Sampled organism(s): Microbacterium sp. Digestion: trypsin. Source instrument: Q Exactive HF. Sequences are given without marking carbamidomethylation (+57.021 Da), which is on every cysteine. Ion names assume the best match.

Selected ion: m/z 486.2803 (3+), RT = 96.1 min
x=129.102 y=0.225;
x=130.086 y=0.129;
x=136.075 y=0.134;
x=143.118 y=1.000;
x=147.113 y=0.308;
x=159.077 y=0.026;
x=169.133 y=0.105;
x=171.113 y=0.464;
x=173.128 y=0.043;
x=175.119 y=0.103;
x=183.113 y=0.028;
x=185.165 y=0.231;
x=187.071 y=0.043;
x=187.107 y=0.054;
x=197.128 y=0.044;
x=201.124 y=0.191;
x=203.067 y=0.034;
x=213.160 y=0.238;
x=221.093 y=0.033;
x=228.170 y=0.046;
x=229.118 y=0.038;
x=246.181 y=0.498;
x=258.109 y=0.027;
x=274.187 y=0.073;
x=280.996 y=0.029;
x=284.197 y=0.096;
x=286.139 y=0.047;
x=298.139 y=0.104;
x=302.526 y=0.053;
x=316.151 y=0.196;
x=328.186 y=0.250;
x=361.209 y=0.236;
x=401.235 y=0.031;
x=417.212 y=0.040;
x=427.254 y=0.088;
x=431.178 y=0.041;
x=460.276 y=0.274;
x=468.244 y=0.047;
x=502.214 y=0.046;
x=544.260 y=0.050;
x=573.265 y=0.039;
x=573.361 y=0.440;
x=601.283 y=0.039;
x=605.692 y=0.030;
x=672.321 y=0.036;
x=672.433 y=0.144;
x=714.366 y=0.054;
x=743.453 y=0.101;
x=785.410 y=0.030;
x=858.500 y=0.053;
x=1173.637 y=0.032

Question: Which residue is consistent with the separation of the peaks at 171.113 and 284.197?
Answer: The difference is 113.084, which corresponds to leucine or isoleucine (L/I), residue mass 113.084.

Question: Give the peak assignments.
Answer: 129.102 (y1-H2O), 130.086 (y1-NH3), 143.118 (a2), 147.113 (y1), 159.077 (internal DA-CO), 171.113 (b2), 173.128 (internal IS-CO), 183.113 (internal IS-H2O), 185.165 (internal VI-CO), 187.071 (internal DA), 201.124 (internal IS), 203.067 (internal SD), 213.160 (internal VI), 228.170 (y2-H2O), 229.118 (internal DI), 246.181 (y2), 284.197 (b3), 286.139 (internal DAV), 298.139 (internal ISD-H2O), 316.151 (internal ISD), 328.186 (internal LVD), 361.209 (y3), 427.254 (internal VLVD), 431.178 (internal SDID), 460.276 (y4), 468.244 (b5-H2O), 573.361 (y5), 672.433 (y6), 714.366 (b7), 785.410 (b8), 858.500 (y8), 1173.637 (y11)

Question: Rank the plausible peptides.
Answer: AVISDIDAVLVDVK
Assignment confidence: 99%

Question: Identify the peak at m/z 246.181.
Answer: Peak m/z 246.181 -> y2: the last 2 residues (VK), charge 1+.

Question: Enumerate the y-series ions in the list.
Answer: y1, y2, y3, y4, y5, y6, y8 and y11.